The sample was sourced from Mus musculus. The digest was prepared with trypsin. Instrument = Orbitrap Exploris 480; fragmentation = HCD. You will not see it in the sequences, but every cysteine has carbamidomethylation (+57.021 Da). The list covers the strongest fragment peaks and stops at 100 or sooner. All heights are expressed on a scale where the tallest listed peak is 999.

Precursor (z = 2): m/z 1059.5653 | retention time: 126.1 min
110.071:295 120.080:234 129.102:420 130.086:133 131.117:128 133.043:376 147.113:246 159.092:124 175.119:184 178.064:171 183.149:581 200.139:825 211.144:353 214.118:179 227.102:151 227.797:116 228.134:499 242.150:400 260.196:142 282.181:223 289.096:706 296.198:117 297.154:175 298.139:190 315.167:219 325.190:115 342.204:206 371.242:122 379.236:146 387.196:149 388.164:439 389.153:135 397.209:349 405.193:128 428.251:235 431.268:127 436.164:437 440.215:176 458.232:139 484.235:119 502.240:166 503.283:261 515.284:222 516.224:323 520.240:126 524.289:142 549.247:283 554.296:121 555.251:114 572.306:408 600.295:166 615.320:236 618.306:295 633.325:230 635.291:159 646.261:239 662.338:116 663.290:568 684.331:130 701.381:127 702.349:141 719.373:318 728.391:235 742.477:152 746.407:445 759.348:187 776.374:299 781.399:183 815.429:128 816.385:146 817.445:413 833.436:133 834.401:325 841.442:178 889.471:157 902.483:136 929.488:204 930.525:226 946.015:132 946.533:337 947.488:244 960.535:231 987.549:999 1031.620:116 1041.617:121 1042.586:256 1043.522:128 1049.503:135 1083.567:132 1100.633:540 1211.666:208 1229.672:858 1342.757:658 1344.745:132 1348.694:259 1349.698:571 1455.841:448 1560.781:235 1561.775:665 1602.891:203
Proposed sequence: NICQFLIEIGLAKDDQLK, probability 99%
Modifications: only the fixed ones | Formula: C94H156N24O29S | Intensity explained: 47% | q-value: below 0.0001 | From protein: Eukaryotic translation initiation factor 1 (Eif1, P48024) | Protein positions: 92-109 | Organism: Mus musculus | Residues whose order the peaks leave open: N1-I2, D15-Q16
Fragment annotation: 987.549 -> y9; 1229.672 -> y11; 200.139 -> a2; 1342.757 -> y12; 663.290 -> b5; 1100.633 -> y10; 228.134 -> b2; 1455.841 -> y13; 746.407 -> y6; 388.164 -> b3; 436.164 -> internal-CQF; 129.102 -> y1-H2O; 817.445 -> y7; 242.150 -> internal-GLA; 133.043 -> imm(C(cam)); 516.224 -> b4; 776.374 -> b6; 618.306 -> y5; 549.247 -> internal-ICQF; 503.283 -> y4; 147.113 -> y1; 646.261 -> b5-NH3; 728.391 -> y6-H2O; 428.251 -> internal-LAKD; 120.080 -> imm(F); 930.525 -> y8; 315.167 -> internal-AKD; 1211.666 -> y11-H2O; 1602.891 -> y14; 759.348 -> b6-NH3; 600.295 -> y5-H2O; 260.196 -> y2; 130.086 -> y1-NH3